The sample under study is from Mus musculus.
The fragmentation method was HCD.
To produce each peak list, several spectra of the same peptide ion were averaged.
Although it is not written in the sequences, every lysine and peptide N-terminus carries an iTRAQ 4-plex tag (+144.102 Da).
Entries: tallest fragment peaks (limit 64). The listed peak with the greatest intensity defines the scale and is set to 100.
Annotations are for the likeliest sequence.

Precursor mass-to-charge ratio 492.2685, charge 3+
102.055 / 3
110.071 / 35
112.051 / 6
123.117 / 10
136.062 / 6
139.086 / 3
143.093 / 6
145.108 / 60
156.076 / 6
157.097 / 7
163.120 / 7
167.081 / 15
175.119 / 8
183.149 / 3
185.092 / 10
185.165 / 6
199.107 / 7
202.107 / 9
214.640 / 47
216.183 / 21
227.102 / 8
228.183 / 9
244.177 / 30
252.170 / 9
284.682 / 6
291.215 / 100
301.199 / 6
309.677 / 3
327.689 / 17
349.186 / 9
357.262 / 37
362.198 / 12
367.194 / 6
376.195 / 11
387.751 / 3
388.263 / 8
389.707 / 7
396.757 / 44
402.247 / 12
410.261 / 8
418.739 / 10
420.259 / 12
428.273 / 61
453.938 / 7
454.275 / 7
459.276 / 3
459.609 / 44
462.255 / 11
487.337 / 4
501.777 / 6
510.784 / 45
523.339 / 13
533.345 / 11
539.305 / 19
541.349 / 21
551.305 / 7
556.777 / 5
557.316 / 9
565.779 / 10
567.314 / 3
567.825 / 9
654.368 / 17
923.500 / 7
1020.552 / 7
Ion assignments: 291.215 is y1 +K | 428.273 is y2 +H | 214.640 is y2^2+ | 557.316 is y3 +E | 654.368 is y4 +P | 327.689 is y4^2+ | 244.177 is b1 +V | 357.262 is b2 +L | 541.349 is b4 +PS | 410.261 is y2-18 | 539.305 is y3-18 | 362.198 is y5-98^2+ | 418.739 is y6-98^2+ | 923.500 is y7-98 | 462.255 is y7-98^2+ | 1020.552 is y8-98 | 510.784 is y8-98^2+ | 523.339 is b4-18 | 216.183 is a1 | 459.609 is precursor-98^3+ | 157.097 is int. PS-28 | 167.081 is int. PS-18 | 185.092 is int. PS | 199.107 is int. PE-28 | 227.102 is int. PE | 102.055 is imm(E) | 110.071 is imm(H) | 145.108 is tag ion
Peptide call: VLPSLS[+79.9663]PEHK - 0.99
Modified residues: phosphorylation on S6
Cleavages seen: 7 of 9
Protein match: Serine/arginine repetitive matrix protein 2 (Srrm2, Q8BTI8)
Position in protein: 1211-1220
Organism: Mus musculus